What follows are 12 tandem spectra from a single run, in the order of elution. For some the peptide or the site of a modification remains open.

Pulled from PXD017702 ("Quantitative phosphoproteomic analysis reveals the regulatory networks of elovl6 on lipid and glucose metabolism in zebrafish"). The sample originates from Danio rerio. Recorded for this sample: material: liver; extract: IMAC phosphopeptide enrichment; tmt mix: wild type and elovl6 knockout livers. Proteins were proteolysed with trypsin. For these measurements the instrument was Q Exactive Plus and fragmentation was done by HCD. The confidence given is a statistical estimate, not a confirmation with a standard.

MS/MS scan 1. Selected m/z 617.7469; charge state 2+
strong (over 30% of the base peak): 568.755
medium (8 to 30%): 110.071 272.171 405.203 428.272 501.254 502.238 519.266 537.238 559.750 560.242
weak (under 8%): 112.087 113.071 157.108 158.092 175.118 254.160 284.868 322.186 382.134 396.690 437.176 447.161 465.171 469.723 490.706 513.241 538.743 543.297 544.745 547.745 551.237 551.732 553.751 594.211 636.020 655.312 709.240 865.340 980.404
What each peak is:
- y1, 175.118
- y2, 272.171
- y3, 428.272
- y4, 543.297
- y6++, 405.203
- y7++, 469.723
- y8++, 513.241
- y1-H2O, 157.108
- y1-NH3, 158.092
- y2-H2O, 254.160
- y5-NH3, 655.312
- y6-NH3++, 396.690
- b4-H3PO4, 465.171
- b5-H3PO4, 594.211
- b6-H3PO4, 709.240
- b7-H3PO4, 865.340
- parent-H3PO4++, 568.755
- internal HED, 382.134
- immonium H, 110.071
- immonium R-NH3, 112.087
Sequence: (ac)-S(ph)SEHEDRPR (0.90); else (ac)-SS(ph)EHEDRPR (0.10)
These differ only in where the modification sits.
Calculated monoisotopic mass: 1233.4775 Da
Stretches of unproven order: H4-E5

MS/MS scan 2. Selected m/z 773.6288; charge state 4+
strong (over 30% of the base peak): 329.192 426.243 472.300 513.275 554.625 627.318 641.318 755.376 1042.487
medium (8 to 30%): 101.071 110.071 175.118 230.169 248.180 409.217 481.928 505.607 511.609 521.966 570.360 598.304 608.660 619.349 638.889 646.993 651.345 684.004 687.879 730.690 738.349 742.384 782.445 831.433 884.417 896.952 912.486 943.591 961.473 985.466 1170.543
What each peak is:
- y1, 175.118
- y3, 329.192
- y4, 426.243
- y5, 513.275
- y6, 627.318
- y7, 755.376
- y8, 884.417
- y9, 985.466
- y10, 1042.487
- y11, 1170.543
- b7++, 619.349
- b8++, 687.879
- b10+++, 511.609
- b11++, 831.433
- b11+++, 554.625
- b12++, 896.952
- b12+++, 598.304
- b13++, 961.473
- b13+++, 641.318
- b14+++, 684.004
- y4-NH3, 409.217
- y7-NH3, 738.349
- b5-H3PO4, 943.591
- b5-H3PO4++, 472.300
- b7-H3PO4++, 570.360
- b8-H3PO4++, 638.889
- b11-H3PO4++, 782.445
- b13-H3PO4++, 912.486
- immonium Q, 101.071
- immonium H, 110.071
- tag ion, 230.169
Sequence: (tmt)-SLSK(tmt)S(ph)PVHSAEMEQGTEQNSPPGR (0.80); else (tmt)-S(ph)LSK(tmt)SPVHSAEMEQGTEQNSPPGR (0.15); else (tmt)-SLS(ph)K(tmt)SPVHSAEMEQGTEQNSPPGR (0.05)
These differ only in where the modification sits.

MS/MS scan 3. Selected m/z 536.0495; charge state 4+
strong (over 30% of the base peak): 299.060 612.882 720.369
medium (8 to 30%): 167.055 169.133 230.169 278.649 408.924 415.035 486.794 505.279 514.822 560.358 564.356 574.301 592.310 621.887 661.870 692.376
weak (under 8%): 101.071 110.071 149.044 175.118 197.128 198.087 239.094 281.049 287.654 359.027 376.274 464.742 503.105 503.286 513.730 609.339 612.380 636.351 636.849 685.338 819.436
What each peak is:
- y1, 175.118
- y9++, 661.870
- b3, 505.279
- b4, 592.310
- b5, 720.369
- b6, 819.436
- y7-H3PO4++, 514.822
- y8-H3PO4++, 564.356
- y9-H3PO4++, 612.882
- b4-H2O, 574.301
- a5, 692.376
- internal VP-CO, 169.133
- internal VP, 197.128
- immonium Q, 101.071
- tag ion, 230.169
Sequence: (tmt)-SSTSQVPVSQVS(ph)IK(tmt)R (0.50); else (tmt)-SSTSQVPVS(ph)QVSIK(tmt)R (0.45)
These differ only in where the modification sits.

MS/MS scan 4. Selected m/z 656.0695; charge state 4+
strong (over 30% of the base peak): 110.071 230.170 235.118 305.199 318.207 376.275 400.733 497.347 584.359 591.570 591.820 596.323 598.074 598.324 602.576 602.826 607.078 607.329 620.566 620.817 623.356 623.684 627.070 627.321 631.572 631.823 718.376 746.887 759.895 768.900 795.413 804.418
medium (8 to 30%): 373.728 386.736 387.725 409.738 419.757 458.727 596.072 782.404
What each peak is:
- y1, 376.275
- b6++, 458.727
- y8-H3PO4++, 718.376
- y9-H3PO4++, 768.900
- y10-H3PO4++, 804.418
- b4-H3PO4, 584.359
- b6-H3PO4++, 409.738
- parent-H3PO4++++, 631.572
- immonium H, 110.071
- tag ion, 230.170
- parent-H3PO4++++ isotope, 631.823
Sequence: (tmt)-ALTS(ph)PHATS(ph)EEEK(tmt)MDK(tmt) (0.70); else (tmt)-ALT(ph)SPHATS(ph)EEEK(tmt)MDK(tmt) (0.10); else (tmt)-ALTS(ph)PHAT(ph)SEEEK(tmt)MDK(tmt) (0.05)
These differ only in where the modification sits.

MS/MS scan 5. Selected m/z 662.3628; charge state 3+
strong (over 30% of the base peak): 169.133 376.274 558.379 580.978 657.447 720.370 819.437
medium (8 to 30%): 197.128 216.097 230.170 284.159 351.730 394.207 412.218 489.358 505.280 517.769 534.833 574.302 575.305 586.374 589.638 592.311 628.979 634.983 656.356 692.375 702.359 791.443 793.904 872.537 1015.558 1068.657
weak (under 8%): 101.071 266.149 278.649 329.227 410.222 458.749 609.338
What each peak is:
- y1, 376.274
- y2, 489.358
- y3, 656.356
- b3, 505.280
- b4, 592.311
- b5, 720.370
- b6, 819.437
- b8, 1015.558
- y3-H3PO4, 558.379
- y4-H3PO4, 657.447
- y4-H3PO4++, 329.227
- y6-H3PO4, 872.537
- y8-H3PO4, 1068.657
- y8-H3PO4++, 534.833
- y8-NH3++, 575.305
- b4-H2O, 574.302
- b5-H2O, 702.359
- a5, 692.375
- a6, 791.443
- internal VP-CO, 169.133
- internal VP, 197.128
- internal SQ, 216.097
- internal PVS-H2O, 266.149
- internal PVS, 284.159
- internal SQVP, 412.218
- immonium Q, 101.071
- tag ion, 230.170
Sequence: (tmt)-SSTSQVPVSQVS(ph)IK(tmt) (0.99)
Calculated monoisotopic mass: 1984.0648 Da
Stretches of unproven order: S1-T3, P7-V8, S9-V11

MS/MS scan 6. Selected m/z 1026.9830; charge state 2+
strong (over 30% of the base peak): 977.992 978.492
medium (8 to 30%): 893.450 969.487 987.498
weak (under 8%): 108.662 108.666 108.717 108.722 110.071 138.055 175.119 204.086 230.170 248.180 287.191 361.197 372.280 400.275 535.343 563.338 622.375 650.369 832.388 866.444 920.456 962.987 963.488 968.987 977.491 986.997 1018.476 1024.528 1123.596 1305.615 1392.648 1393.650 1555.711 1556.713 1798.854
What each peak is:
- y1, 175.119
- b1, 287.191
- b2, 400.275
- b3, 563.338
- b4, 650.369
- b7, 1024.528
- b8, 1123.596
- y10-H3PO4, 832.388
- y14-H3PO4, 1305.615
- y15-H3PO4, 1392.648
- y16-H3PO4, 1555.711
- a2, 372.280
- a3, 535.343
- a4, 622.375
- parent-H3PO4++, 977.992
- parent-NH3++, 1018.476
- tag ion, 230.170
- parent-H3PO4++ isotope, 978.492
- y15-H3PO4 isotope, 1393.650
- y16-H3PO4 isotope, 1556.713
Sequence: (tmt)-GLYSPYNVS(ph)GAASASGSR (0.30); else (tmt)-GLYSPYNVSGAAS(ph)ASGSR (0.20); else (tmt)-GLYSPYNVSGAASAS(ph)GSR (0.20); else (tmt)-GLYSPYNVSGAASASGS(ph)R (0.15)
These differ only in where the modification sits.

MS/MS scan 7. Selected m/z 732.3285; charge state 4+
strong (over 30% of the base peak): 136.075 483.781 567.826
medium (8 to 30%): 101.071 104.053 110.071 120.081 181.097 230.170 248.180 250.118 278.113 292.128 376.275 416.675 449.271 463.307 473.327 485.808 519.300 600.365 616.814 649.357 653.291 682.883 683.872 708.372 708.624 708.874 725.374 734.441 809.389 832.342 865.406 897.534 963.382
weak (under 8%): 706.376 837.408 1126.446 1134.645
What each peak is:
- y1, 376.275
- y2, 463.307
- y3, 600.365
- y6, 897.534
- y6++, 449.271
- y9++, 616.814
- b5, 832.342
- b6, 963.382
- b7, 1126.446
- y7-H3PO4++, 483.781
- y8-H3PO4++, 519.300
- y9-H3PO4, 1134.645
- y9-H3PO4++, 567.826
- y10-H3PO4++, 649.357
- y11-H3PO4++, 706.376
- b6-H3PO4, 865.406
- internal YN-CO, 250.118
- internal YN, 278.113
- internal YQ, 292.128
- immonium Q, 101.071
- immonium M, 104.053
- immonium H, 110.071
- immonium Y, 136.075
- tag ion, 230.170
Sequence: (tmt)-SYS(ph)QGMYQYNYPAS(ph)PSLHSK(tmt) (0.45); else (tmt)-S(ph)YSQGMYQYNYPAS(ph)PSLHSK(tmt) (0.25); else (tmt)-SY(ph)SQGMYQYNYPAS(ph)PSLHSK(tmt) (0.25)
These differ only in where the modification sits.

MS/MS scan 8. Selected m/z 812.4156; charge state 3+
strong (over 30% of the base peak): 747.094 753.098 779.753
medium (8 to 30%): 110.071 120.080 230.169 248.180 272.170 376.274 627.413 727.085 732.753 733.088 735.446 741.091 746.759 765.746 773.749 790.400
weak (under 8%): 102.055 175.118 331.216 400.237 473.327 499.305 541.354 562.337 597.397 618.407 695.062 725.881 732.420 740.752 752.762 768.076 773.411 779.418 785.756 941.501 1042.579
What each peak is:
- y1, 175.118
- y2, 272.170
- y4, 541.354
- y8++, 627.413
- y10++, 735.446
- b1, 331.216
- y8-H2O++, 618.407
- b2-H3PO4, 400.237
- b3-H3PO4, 499.305
- parent-H3PO4+++, 779.753
- immonium E, 102.055
- tag ion, 230.169
Sequence: (tmt)-TS(ph)VSS(ph)DTDLK(tmt)LELRPR (0.45); else (tmt)-TS(ph)VS(ph)SDTDLK(tmt)LELRPR (0.40); else (tmt)-TSVS(ph)S(ph)DTDLK(tmt)LELRPR (0.05)
These differ only in where the modification sits.

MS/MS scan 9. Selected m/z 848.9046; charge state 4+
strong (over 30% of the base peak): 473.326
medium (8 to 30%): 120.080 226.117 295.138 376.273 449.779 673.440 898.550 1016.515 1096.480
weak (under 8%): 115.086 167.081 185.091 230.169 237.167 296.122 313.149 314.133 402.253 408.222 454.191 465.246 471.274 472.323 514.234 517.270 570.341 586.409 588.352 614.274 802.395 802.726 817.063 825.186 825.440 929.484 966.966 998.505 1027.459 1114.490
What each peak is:
- y1, 376.273
- y2, 473.326
- y2++, 237.167
- y3, 586.409
- y4, 673.440
- y6, 898.550
- y6++, 449.779
- b2, 402.253
- b4, 588.352
- b8, 1027.459
- b9, 1114.490
- b3-H2O, 471.274
- b4-H2O, 570.341
- b8-H3PO4, 929.484
- b9-H3PO4, 1016.515
- b9-H2O, 1096.480
- internal SP-H2O, 167.081
- internal SP, 185.091
- internal PQ, 226.117
- internal PQS-H2O, 295.138
- internal PSE-H2O, 296.122
- internal PQS, 313.149
- internal PSE, 314.133
- immonium F, 120.080
- tag ion, 230.169
Sequence: (tmt)-TASVS(ph)SNASPSEGTAAMGNFGC(cam)TPQSLPK(tmt) (0.45); else (tmt)-TASVSS(ph)NASPSEGTAAMGNFGC(cam)TPQSLPK(tmt) (0.30); else (tmt)-TAS(ph)VSSNASPSEGTAAMGNFGC(cam)TPQSLPK(tmt) (0.10)
These differ only in where the modification sits.

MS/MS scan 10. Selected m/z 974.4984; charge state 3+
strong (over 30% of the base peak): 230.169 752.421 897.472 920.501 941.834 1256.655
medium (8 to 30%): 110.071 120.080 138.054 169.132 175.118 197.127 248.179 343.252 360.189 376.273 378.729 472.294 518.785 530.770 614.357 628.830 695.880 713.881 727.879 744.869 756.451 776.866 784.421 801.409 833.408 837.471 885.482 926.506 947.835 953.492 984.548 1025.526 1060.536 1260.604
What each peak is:
- y1, 175.118
- y6, 614.357
- y9, 897.472
- y10, 1060.536
- y10++, 530.770
- y12, 1256.655
- y12++, 628.830
- b1, 343.252
- b2, 472.294
- b4, 756.451
- b4++, 378.729
- b11++, 776.866
- b12++, 833.408
- b7-H3PO4++, 518.785
- b11-H3PO4++, 727.879
- b12-H3PO4++, 784.421
- b21-NH3++, 1260.604
- parent-H3PO4+++, 941.834
- internal PV-CO, 169.132
- internal PV, 197.127
- internal PVY, 360.189
- tag ion, 230.169
Sequence: (tmt)-LEQRPNS(ph)M(ox)TGLIPVYPGESAAPIR (0.85)
Calculated monoisotopic mass: 2920.4721 Da
Stretches of unproven order: Q3-R4, P5-L11, P13-V14, P16-E18, S19-I23

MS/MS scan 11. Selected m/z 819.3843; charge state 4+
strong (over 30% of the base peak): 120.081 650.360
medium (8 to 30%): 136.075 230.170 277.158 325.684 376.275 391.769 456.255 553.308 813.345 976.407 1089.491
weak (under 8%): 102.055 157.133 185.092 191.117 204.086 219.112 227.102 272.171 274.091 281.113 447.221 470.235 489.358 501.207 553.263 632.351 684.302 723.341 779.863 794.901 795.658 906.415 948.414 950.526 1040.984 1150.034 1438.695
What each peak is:
- y2, 272.171
- y4, 456.255
- y5, 553.308
- y5++, 277.158
- y6, 650.360
- y6++, 325.684
- b2, 553.263
- b3, 684.302
- b4, 813.345
- b5, 976.407
- b6, 1089.491
- b10++, 779.863
- y6-H2O, 632.351
- b13-H3PO4++, 906.415
- b16-H3PO4++, 1040.984
- b18-H3PO4++, 1150.034
- a5, 948.414
- internal PS, 185.092
- internal AF-CO, 191.117
- internal AF, 219.112
- internal PE, 227.102
- internal FALD, 447.221
- internal PESR, 470.235
- immonium E, 102.055
- immonium F, 120.081
- immonium Y, 136.075
- tag ion, 230.170
Sequence: (tmt)-YC(cam)MEYIPESRPSS(ph)PTAFALDPPPSPR (0.75); else (tmt)-YC(cam)MEYIPESRPS(ph)SPTAFALDPPPSPR (0.20)
These differ only in where the modification sits.

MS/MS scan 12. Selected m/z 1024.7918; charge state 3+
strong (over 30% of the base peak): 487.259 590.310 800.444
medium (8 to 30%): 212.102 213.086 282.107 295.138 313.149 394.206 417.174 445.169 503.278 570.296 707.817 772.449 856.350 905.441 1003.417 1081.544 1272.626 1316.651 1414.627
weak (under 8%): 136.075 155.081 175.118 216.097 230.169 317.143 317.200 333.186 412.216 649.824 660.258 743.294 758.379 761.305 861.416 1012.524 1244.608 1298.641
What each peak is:
- y1, 175.118
- y3, 333.186
- y5, 487.259
- y8, 856.350
- y9, 1003.417
- y14, 1414.627
- y14++, 707.817
- b1, 317.200
- b2, 503.278
- b3, 590.310
- b5, 800.444
- b7, 1012.524
- y6-H3PO4, 570.296
- y8-H3PO4, 758.379
- y9-H3PO4, 905.441
- y14-H3PO4, 1316.651
- b8-H3PO4, 1081.544
- b9-H3PO4, 1244.608
- a5, 772.449
- internal PG, 155.081
- internal PGG, 212.102
- internal PD, 213.086
- internal SQ, 216.097
- internal TPGG, 313.149
- internal SQT, 317.143
- internal PGGTV, 412.216
- immonium Y, 136.075
- tag ion, 230.169
Sequence: (tmt)-SWSPLPDS(ph)YSQTPGGTVFSTT(ph)PGGTR (0.60); else (tmt)-SWSPLPDSYSQT(ph)PGGTVFSTT(ph)PGGTR (0.20); else (tmt)-SWSPLPDSYS(ph)QTPGGTVFSTT(ph)PGGTR (0.15)
These differ only in where the modification sits.